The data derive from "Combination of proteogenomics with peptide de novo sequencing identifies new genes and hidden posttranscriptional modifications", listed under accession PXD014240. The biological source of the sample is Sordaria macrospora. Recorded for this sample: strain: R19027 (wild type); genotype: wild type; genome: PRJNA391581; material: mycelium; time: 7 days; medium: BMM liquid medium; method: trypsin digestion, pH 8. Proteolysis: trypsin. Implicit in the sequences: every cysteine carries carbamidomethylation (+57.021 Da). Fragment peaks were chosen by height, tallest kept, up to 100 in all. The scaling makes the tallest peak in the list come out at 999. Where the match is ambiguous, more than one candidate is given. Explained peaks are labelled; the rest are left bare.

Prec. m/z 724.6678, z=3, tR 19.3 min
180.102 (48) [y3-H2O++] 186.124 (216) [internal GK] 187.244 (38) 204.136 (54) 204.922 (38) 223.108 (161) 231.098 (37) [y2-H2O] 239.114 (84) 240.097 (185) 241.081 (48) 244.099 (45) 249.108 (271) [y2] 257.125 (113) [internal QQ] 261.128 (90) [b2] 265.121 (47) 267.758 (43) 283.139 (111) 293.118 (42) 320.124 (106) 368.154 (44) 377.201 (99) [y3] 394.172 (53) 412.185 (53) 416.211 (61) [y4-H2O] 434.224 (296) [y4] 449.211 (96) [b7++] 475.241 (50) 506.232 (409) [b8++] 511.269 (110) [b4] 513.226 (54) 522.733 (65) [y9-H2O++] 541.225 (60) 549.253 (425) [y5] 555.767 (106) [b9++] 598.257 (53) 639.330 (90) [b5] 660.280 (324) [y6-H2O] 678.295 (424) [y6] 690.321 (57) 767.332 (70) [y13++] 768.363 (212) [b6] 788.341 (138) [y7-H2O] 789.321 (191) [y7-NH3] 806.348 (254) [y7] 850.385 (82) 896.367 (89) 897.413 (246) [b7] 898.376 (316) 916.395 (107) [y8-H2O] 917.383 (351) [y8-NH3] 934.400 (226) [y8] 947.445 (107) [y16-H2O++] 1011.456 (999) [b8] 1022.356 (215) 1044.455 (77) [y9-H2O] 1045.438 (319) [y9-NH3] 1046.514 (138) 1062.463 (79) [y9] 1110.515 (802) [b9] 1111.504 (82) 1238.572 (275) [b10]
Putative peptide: IM(+15.99)LHQEENVQQQEN(+0.98)GKTE (very strong, 99%)
Modifications: oxidation on M2 and deamidation on N14; Elemental formula: C88H142N26O36S; Theoretical neutral mass: 2170.9801 Da; Error: +0.7 ppm; Cleavages seen: 14 of 17; From protein: Uncharacterized protein (SMACR_06570, A0A8S8ZS39); Protein positions: 439-456; Taxon: Sordaria macrospora; Precursor neutral mass: 2170.982 Da; Stretches of unproven order: I1-M2, L3-H4, T17-E18